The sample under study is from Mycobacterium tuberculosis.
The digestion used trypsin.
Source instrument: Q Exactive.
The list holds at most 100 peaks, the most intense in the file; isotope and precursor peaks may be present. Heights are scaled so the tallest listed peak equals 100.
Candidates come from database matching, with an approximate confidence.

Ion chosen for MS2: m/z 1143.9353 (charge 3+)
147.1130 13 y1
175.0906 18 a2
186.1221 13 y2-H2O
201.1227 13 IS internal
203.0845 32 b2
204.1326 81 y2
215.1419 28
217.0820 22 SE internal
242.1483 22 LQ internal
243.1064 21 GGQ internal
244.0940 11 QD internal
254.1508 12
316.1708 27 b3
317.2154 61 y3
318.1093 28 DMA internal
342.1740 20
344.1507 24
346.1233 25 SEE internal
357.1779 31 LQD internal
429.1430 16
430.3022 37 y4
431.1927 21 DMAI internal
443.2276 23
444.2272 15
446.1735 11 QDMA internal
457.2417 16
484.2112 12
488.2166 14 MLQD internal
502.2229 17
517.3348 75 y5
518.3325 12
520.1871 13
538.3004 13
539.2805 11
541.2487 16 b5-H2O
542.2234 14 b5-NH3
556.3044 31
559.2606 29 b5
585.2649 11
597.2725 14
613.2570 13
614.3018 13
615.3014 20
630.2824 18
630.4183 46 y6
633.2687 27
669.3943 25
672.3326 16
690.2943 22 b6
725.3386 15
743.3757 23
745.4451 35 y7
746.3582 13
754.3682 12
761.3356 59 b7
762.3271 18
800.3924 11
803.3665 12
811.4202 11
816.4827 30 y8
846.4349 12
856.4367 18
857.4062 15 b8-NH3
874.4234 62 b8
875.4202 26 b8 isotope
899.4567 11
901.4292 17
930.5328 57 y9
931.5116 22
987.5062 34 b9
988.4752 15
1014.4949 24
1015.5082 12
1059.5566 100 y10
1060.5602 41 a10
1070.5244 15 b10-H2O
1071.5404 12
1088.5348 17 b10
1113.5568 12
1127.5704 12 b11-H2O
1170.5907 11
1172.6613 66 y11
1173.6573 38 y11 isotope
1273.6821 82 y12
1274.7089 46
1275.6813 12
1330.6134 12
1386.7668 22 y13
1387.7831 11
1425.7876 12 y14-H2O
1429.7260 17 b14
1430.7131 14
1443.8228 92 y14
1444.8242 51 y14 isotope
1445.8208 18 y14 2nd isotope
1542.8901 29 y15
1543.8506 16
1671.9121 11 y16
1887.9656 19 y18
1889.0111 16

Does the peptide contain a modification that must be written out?
No, none.

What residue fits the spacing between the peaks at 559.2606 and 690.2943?
The spacing comes out at 131.0337. That corresponds to methionine (M), residue mass 131.0405.

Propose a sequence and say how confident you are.
AMLQDMAILTGGQVISEEVGLTLENADLSLLGK
Estimated probability: 0.99
Other contenders: n/a

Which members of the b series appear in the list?
b2, b3, b5, b6, b7, b8, b9, b10 and b14.

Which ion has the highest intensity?
The signal at m/z 1059.5566 corresponds to y10, namely the last 10 residues (ENADLSLLGK), charge 1+.